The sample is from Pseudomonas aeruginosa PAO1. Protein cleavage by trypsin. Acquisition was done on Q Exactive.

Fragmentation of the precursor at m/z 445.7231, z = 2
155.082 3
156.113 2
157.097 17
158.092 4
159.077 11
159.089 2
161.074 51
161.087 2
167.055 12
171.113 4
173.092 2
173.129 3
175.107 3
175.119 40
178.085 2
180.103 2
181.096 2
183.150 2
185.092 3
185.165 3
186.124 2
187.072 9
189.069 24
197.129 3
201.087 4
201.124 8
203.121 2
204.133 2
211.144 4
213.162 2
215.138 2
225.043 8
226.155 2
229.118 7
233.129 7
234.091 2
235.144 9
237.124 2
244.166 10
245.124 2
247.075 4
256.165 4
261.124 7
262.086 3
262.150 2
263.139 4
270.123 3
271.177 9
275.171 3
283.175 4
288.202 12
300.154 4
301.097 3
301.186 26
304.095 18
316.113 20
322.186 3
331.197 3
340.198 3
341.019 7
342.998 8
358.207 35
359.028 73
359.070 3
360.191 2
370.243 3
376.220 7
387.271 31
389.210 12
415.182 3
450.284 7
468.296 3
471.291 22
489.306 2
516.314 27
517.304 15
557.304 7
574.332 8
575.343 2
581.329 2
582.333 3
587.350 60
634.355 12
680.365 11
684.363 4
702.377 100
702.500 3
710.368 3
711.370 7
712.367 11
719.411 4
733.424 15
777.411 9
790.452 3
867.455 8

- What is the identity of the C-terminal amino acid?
  Arginine [R].

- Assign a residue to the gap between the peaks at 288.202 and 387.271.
  Gap of 99.069 observed, consistent with residue mass 99.068 for valine (V).

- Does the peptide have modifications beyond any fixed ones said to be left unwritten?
  Negative.

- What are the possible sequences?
  GMDAEVLR (confidence 0.99)

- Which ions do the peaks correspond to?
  [(175.12, "y1"), (288.20, "y2"), (387.27, "y3"), (516.31, "y4"), (587.35, "y5"), (702.38, "y6"), (189.07, "b2"), (304.10, "b3"), (158.09, "y1-NH3"), (271.18, "y2-NH3"), (370.24, "y3-NH3"), (684.36, "y6-H2O"), (161.07, "a2"), (159.08, "int DA-CO"), (173.09, "int AE-CO"), (185.17, "int VL-CO"), (187.07, "int DA"), (201.09, "int AE"), (201.12, "int EV-CO"), (213.16, "int VL"), (229.12, "int EV"), (247.08, "int MD"), (300.15, "int AEV"), (316.11, "int DAE"), (415.18, "int DAEV")]

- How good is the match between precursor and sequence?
  Error in ppm: -1.2 (calculated m/z 445.7237).

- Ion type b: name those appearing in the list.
  b2 and b3.

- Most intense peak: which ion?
  The ion observed at m/z 702.377 is y6. It represents the last 6 residues (DAEVLR), charge 1+.